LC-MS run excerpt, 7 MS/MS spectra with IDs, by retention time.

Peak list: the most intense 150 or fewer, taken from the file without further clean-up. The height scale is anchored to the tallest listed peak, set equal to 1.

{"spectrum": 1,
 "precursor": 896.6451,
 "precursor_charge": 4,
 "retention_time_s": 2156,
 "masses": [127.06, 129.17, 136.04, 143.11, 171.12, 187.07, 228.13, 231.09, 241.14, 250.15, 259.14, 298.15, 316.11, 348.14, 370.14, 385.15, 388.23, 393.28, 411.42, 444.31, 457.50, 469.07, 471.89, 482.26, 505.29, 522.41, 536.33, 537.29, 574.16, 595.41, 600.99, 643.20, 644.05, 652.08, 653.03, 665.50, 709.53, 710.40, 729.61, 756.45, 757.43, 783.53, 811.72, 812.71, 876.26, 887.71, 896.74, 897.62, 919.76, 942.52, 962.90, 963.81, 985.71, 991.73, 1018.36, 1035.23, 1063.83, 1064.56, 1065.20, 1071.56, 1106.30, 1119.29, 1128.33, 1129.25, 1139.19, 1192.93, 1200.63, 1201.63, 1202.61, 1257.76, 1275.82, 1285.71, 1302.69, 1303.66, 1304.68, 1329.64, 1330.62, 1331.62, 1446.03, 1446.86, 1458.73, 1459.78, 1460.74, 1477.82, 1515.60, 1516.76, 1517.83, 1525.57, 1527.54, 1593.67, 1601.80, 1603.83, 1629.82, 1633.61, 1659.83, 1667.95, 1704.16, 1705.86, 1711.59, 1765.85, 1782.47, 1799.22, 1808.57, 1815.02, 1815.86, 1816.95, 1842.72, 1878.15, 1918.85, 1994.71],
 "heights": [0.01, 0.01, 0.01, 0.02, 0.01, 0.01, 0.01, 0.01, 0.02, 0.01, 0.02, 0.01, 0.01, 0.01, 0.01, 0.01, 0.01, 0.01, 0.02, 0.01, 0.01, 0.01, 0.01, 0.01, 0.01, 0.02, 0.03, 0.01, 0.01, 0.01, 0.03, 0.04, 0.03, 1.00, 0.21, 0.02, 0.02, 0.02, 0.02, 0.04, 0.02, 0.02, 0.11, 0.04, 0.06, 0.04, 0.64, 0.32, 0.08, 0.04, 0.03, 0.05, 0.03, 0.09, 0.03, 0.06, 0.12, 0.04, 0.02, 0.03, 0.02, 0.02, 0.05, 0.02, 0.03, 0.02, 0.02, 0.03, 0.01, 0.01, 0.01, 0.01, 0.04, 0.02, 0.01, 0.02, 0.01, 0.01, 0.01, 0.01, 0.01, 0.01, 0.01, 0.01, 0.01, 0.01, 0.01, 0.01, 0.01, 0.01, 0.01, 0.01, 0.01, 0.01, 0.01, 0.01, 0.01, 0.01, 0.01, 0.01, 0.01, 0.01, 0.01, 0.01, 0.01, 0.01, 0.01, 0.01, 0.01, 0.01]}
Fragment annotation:
b10++ 536.33
b11++ 600.99
y12++ 652.08
b7 756.45
b7 iso1 757.43
y15++ 811.72
y16++ 876.26
y17++ 919.76
b9 942.52
y18++ 962.90
y19++ 991.73
y20++ 1035.23
y21++ 1063.83
b10 1071.56
y22++ 1128.33
y23++ 1192.93
b11 1200.63
y12 1302.69
y12 iso1 1303.66
b12 1329.64
b12 iso1 1330.62
Top candidate: GPPRNYAGEEEEEGSGSSEGFDPPATDRQFSGAR (0.99)
Mods: none
Monoisotopic mass: 3582.5520 Da
Error: -0.2 ppm
Matched intensity: 47%
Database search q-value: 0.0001
Observed mass: 3582.551 Da
Residues the ladder does not order: G1-A7, G8-E9, G20-D22, P23-R34

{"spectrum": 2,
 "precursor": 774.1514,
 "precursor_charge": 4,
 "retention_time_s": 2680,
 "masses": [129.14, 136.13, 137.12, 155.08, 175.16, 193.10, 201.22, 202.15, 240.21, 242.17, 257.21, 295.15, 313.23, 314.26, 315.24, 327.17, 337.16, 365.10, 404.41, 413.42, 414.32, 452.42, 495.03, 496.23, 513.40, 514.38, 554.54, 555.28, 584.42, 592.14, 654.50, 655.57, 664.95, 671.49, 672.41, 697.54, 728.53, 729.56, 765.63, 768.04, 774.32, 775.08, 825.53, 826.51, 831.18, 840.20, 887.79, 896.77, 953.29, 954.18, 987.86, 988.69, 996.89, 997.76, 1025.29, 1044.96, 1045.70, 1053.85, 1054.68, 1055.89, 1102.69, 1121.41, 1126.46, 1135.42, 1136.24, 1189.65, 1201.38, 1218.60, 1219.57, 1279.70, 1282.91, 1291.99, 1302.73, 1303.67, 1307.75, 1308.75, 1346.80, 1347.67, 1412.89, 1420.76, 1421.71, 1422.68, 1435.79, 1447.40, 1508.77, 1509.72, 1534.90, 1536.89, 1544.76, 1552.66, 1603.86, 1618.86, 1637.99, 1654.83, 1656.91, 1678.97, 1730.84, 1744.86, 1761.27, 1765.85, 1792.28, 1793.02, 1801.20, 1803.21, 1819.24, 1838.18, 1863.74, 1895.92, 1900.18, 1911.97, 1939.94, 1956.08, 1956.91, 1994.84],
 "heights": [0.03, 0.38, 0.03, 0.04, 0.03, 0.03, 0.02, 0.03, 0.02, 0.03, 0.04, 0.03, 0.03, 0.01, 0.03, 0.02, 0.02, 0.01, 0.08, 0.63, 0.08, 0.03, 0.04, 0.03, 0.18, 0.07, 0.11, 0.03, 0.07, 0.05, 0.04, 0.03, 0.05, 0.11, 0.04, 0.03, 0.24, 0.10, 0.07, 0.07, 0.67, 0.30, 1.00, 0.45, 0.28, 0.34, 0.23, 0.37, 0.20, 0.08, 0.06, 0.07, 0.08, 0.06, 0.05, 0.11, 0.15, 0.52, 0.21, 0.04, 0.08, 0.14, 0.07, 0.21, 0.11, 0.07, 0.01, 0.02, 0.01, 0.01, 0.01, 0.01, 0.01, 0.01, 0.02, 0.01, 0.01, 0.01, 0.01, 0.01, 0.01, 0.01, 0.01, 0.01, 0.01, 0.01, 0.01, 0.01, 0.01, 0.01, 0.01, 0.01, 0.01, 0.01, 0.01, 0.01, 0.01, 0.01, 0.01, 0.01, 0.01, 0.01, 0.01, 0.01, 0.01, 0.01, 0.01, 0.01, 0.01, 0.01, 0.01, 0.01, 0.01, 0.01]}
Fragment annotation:
immonium Y 136.13
y1 175.16
y4++ 257.21
b3 315.24
y8++ 413.42
b4 452.42
y9++ 495.03
y4 513.40
y4 iso1 514.38
b16-H2O+++ 554.54
y5 584.42
y6 671.49
y6 iso1 672.41
y7 728.53
y7 iso1 729.56
b14++ 768.04
y8 825.53
y8 iso1 826.51
b16-H2O++ 831.18
b16++ 840.20
b17-H2O++ or b27-H2O+++ 887.79
b17++ 896.77
b18++ 953.29
y9 988.69
b19++ 996.89
b20++ 1025.29
b21-H2O++ or b21-NH3++ 1044.96
y10 1045.70
b21++ 1053.85
y11 1102.69
b22++ 1135.42
y12 1189.65
Top candidate: TGRHGANKENLELNGSILSGGYPGSAPLQR (0.99)
Mods: none
Monoisotopic mass: 3092.5752 Da
Error: +0.4 ppm
Matched intensity: 70%
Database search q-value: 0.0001
Observed mass: 3092.576 Da
Residues the ladder does not order: T1-R3, G5-N14, G15-S16, P27-Q29

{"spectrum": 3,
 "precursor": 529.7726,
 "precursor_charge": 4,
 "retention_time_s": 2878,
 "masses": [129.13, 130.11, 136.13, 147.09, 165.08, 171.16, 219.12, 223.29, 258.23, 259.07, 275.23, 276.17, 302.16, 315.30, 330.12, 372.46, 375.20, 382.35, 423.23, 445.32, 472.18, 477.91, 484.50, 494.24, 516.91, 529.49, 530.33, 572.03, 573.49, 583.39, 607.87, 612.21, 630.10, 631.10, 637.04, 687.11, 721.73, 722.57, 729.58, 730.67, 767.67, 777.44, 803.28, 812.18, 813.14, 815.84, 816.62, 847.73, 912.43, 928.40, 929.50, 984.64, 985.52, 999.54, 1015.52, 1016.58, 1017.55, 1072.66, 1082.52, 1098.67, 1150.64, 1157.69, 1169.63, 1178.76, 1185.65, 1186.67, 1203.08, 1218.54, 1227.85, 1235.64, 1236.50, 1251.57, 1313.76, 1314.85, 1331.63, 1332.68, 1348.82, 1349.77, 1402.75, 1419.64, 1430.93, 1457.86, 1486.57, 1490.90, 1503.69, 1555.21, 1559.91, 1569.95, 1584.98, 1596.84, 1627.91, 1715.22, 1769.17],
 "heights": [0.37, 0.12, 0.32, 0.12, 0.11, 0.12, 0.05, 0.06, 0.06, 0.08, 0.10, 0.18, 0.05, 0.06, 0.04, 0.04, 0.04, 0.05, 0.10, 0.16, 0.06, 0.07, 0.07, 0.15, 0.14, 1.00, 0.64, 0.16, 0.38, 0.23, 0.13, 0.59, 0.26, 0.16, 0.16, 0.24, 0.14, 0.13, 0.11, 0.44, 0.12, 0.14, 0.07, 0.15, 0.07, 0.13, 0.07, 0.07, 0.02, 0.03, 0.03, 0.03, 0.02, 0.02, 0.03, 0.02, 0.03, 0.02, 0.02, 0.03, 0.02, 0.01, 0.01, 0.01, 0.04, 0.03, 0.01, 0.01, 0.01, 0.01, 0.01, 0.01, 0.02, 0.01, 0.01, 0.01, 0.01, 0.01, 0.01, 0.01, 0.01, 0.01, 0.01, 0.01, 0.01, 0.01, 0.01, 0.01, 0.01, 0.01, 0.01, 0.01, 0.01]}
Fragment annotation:
y1-H2O 129.13
immonium Y 136.13
y1 147.09
y4++ 223.29
b2-NH3 259.07
y2 275.23
b2 276.17
b3 423.23
y4 445.32
b4 494.24
y9++ 516.91
y10++ 573.49
b10-H2O++ or b10-NH3++ 612.21
y11++ 630.10
y12++ 687.11
y13-H2O++ or y13-NH3++ 721.73
y13++ 730.67
y14++ 812.18
y15++ 847.73
y9-NH3 1015.52
y9-NH3 iso1 1016.58
Top candidate: FQM(ox)AYSNLLRANMDGLKK (0.99)
Mods: oxidation on M3
Monoisotopic mass: 2115.0605 Da
Error: +0.4 ppm
Matched intensity: 46%
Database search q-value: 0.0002
Observed mass: 2115.061 Da
Residues the ladder does not order: F1-Q2, R10-D14, G15-L16

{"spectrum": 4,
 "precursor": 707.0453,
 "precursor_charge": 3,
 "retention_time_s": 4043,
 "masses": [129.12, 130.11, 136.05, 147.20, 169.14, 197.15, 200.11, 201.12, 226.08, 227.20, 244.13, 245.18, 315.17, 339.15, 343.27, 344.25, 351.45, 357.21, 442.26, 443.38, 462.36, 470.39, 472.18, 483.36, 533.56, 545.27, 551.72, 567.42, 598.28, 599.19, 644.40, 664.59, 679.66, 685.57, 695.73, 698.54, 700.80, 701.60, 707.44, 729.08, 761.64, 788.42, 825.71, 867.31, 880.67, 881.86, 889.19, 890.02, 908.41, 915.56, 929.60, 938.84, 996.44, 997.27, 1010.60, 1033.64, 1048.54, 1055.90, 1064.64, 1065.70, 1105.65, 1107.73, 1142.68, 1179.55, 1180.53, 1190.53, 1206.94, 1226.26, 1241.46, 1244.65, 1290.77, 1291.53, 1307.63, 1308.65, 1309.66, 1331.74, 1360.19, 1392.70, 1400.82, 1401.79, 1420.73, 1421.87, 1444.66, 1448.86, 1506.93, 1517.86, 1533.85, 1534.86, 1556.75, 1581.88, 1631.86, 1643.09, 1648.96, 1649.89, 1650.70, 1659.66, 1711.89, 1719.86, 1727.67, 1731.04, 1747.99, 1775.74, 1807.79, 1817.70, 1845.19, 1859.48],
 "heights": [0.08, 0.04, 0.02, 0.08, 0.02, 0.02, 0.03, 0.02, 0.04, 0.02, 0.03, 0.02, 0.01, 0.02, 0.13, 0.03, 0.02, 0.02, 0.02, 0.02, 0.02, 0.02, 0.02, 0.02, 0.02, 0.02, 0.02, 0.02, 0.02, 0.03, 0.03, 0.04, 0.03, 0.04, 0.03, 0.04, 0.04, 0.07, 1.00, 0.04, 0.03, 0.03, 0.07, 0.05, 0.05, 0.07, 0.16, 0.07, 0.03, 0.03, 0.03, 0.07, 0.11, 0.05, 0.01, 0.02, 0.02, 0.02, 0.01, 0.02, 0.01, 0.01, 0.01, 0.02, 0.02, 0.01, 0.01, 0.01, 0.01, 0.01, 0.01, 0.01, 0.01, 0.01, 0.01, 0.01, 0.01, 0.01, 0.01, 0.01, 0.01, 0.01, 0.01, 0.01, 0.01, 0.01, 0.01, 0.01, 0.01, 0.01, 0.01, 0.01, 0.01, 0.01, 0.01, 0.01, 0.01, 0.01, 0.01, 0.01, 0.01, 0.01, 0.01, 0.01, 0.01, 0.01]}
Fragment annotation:
y1-H2O 129.12
immonium Y 136.05
y1 147.20
b2-H2O 226.08
b2 244.13
b3-H2O 339.15
y3 343.27
b3 357.21
a4 442.26
b4 470.39
y5 545.27
b5 598.28
y17+++ 664.59
y12++ 695.73
y13++ 761.64
b13++ 788.42
y14++ 825.71
y15++ 881.86
b15++ 889.19
y16++ 938.84
y17++ 996.44
y14-H2O 1631.86
Top candidate: KDLIQMLVQRGYESDPVK (0.99)
Mods: none
Monoisotopic mass: 2118.1143 Da
Error: -0.1 ppm
Matched intensity: 32%
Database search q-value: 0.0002
Observed mass: 2118.114 Da
Residues the ladder does not order: L7-E13, S14-D15, P16-V17

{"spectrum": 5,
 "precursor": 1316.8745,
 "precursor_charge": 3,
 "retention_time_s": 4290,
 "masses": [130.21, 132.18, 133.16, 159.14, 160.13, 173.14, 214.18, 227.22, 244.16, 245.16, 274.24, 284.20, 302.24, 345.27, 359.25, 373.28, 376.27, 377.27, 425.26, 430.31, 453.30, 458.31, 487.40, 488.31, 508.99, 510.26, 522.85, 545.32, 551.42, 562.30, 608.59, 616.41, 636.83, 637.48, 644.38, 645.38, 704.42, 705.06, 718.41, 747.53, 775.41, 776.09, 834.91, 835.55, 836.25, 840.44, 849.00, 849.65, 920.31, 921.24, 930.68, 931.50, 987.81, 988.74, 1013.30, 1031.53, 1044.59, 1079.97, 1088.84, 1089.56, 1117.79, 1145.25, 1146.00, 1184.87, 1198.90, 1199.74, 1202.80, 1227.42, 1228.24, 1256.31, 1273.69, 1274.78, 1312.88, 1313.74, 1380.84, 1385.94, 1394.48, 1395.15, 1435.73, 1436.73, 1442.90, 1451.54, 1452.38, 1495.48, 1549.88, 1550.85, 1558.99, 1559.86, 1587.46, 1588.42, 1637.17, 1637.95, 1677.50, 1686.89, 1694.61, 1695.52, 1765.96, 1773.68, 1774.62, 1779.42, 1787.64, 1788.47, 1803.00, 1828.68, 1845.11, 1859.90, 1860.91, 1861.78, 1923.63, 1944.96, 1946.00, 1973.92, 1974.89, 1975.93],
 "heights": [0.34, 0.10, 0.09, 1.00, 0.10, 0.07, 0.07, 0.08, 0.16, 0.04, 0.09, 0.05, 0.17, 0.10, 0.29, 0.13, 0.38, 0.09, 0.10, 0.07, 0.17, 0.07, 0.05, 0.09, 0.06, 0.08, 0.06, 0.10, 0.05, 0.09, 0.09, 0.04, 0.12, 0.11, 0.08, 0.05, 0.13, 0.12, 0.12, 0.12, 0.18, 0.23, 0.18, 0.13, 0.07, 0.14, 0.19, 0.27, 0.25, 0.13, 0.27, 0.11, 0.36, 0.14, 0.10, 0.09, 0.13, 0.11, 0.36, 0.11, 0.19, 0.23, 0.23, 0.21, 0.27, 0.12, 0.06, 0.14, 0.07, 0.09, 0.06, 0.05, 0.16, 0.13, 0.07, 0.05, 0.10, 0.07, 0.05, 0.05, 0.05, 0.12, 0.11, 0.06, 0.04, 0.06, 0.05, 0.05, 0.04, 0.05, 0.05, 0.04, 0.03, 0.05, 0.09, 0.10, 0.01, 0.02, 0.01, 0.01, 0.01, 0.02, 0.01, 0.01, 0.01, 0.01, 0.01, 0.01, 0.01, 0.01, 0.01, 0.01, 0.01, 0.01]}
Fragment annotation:
b4++ 130.21
immonium W 159.14
y2-NH3 173.14
b6++ 227.22
y3-NH3 359.25
y3 376.27
y3 iso1 377.27
a6 425.26
b6 453.30
b7 510.26
b12++ 522.85
y4-NH3 545.32
b13++ 551.42
y4 562.30
b15++ 608.59
b16++ 636.83
b17++ 718.41
b19++ 775.41
b10 840.44
b20++ 849.00
b21++ 930.68
b22++ 987.81
b12 1044.59
b24++ 1088.84
b26++ 1198.90
b27++ 1227.42
b29++ 1312.88
b30++ 1394.48
b17 1435.73
b17 iso1 1436.73
b31++ 1451.54
b33++ 1558.99
b34++ 1587.46
b36++ 1694.61
b21 1859.90
b21 iso1 1860.91
b22 1973.92
b22 iso1 1974.89
Top candidate: SGGGGHGSSRGFGGGGYGGFYNSDGYGGNYNSQGVDWWGN (0.99)
Mods: none
Monoisotopic mass: 3947.5970 Da
Error: +1.2 ppm
Matched intensity: 48%
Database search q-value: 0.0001
Observed mass: 3947.602 Da
Residues the ladder does not order: S1-G4, G5-H6, S8-R10, G11-F12, S23-D24, G25-Y26, G28-N29, S32-Q33, V35-D36, W38-N40

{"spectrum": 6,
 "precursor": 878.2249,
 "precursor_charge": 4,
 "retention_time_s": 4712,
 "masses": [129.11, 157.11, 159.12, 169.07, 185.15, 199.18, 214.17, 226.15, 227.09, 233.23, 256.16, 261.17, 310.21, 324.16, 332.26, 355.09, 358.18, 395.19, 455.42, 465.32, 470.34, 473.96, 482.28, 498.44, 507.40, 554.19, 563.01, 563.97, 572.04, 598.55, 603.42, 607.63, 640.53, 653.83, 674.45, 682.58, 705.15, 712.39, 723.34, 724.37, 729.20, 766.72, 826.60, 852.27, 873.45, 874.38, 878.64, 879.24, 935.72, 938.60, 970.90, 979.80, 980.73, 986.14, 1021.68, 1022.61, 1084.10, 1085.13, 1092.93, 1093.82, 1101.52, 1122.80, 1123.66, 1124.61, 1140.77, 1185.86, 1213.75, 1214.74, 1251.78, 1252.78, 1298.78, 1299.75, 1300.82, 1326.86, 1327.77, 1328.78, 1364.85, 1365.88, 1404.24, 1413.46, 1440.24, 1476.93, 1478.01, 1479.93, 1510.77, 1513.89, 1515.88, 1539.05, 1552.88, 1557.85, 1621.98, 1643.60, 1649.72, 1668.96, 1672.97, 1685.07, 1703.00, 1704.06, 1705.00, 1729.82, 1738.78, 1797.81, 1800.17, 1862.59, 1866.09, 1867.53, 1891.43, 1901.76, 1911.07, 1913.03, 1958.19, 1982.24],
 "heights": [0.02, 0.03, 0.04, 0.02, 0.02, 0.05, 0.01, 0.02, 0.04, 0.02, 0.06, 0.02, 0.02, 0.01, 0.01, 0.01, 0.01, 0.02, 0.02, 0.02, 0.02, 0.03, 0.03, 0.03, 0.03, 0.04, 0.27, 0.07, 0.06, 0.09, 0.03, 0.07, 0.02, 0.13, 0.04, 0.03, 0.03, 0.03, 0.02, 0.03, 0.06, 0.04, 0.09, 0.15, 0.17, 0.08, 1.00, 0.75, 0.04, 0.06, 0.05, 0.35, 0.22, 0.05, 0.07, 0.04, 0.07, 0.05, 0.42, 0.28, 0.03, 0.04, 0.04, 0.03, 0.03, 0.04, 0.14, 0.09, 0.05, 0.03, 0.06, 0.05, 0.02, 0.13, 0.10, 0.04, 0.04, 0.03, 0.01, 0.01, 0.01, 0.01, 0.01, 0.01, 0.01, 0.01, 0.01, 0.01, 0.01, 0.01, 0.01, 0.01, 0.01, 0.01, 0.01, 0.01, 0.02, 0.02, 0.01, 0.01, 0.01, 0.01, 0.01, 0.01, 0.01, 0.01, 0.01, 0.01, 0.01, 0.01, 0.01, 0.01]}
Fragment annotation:
immonium W 159.12
b2-H2O 226.15
y4-H2O 498.44
b11++ 572.04
b12-H2O++ 598.55
y5 603.42
b12++ 607.63
y18+++ 653.83
y6 674.45
b7 712.39
y20+++ 729.20
y21+++ 766.72
y15++ or b17-H2O++ 852.27
y18-H2O++ 970.90
y18++ 979.80
y9 1021.68
y9 iso1 1022.61
y20++ 1092.93
y10 1122.80
y10 iso1 1123.66
b12 1213.75
b12 iso1 1214.74
y11 1251.78
y11 iso1 1252.78
a13 1298.78
b13 1326.86
b13 iso1 1327.77
y12 1364.85
y12 iso1 1365.88
y18 1958.19
Top candidate: WGAVRAAESLTAIPEPASPQLLETPIHASQIQK (0.90)
Mods: none
Monoisotopic mass: 3508.8678 Da
Error: +0.8 ppm
Matched intensity: 37%
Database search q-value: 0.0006
Observed mass: 3508.870 Da
Residues the ladder does not order: W1-A7, E8-T11, P14-E15, P16-L21, P25-H27, S29-K33

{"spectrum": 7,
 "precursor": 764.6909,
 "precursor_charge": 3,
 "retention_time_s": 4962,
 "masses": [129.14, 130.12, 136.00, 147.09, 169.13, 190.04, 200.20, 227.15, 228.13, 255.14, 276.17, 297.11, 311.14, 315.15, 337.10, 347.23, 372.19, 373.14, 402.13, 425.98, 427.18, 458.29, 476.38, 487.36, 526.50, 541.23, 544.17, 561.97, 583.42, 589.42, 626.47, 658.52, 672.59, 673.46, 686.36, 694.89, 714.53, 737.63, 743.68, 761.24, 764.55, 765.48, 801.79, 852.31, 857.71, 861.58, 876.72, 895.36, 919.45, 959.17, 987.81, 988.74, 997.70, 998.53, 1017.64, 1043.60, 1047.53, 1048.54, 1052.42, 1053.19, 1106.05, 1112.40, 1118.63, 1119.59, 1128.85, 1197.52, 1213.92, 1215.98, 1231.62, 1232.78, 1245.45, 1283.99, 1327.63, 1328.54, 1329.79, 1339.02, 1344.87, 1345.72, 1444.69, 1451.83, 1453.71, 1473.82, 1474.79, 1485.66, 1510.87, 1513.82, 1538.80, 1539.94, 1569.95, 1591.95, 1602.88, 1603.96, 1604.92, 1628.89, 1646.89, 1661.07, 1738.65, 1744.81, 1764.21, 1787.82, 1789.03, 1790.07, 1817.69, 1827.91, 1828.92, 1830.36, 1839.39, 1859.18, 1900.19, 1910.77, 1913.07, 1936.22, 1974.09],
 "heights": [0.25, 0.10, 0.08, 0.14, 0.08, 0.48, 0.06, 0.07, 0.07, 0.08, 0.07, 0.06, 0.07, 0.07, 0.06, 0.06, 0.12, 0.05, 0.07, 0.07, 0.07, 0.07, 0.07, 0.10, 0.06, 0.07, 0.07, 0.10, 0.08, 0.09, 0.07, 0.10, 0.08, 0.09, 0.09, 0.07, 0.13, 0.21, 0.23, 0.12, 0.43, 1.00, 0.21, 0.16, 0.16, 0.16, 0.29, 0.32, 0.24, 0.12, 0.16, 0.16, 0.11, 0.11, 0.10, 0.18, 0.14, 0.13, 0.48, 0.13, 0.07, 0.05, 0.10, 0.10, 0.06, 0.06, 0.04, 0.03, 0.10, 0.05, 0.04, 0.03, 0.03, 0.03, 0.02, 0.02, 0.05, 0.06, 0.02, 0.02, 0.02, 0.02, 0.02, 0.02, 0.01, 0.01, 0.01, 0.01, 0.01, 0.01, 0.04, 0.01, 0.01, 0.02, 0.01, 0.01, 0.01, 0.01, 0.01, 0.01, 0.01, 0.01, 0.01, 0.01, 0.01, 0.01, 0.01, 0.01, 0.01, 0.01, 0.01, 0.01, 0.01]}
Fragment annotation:
y1-H2O 129.14
y1 147.09
b1 190.04
y2 276.17
y3 347.23
y4-H2O 458.29
y4 476.38
y13++ 737.63
y14++ 801.79
y16++ 895.36
y8 919.45
y17++ 959.17
y18++ 987.81
y9 1047.53
y19++ 1052.42
y10 1118.63
y11 1231.62
y11 iso1 1232.78
b11 1245.45
y12-NH3 1327.63
y12-NH3 iso1 1328.54
y12 1344.87
b13 1444.69
y13 1473.82
y13 iso1 1474.79
y14 1602.88
y14 iso1 1603.96
y16 1789.03
y16 iso1 1790.07
Top candidate: (ac)-M(ox)EGQSVEELLAKAEQDEAEK (0.99)
Mods: acetylation on the N-terminus and oxidation on M1
Monoisotopic mass: 2291.0475 Da
Error: +1.5 ppm
Matched intensity: 35%
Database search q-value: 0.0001
Observed mass: 2291.051 Da
Residues the ladder does not order: S5-V6, E14-D16

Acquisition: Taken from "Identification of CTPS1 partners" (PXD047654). Biological source: Homo sapiens. The study asks which proteins associate with the CTP synthetase CTPS1. GFP-tagged CTPS1 or GFP alone was stably expressed in CTPS1-knockout HEK293T cells and pulled down with anti-GFP beads for interactor identification by LC-MS/MS, with four independent samples per bait. Experimental condition: strain: HEK293T; material: cells; extract: GFP-Trap immunoprecipitate, on-bead tryptic digest. Proteolytic enzyme: trypsin. Acquisition: HCD on Orbitrap Fusion. Fragment tolerance: 0.5 m/z.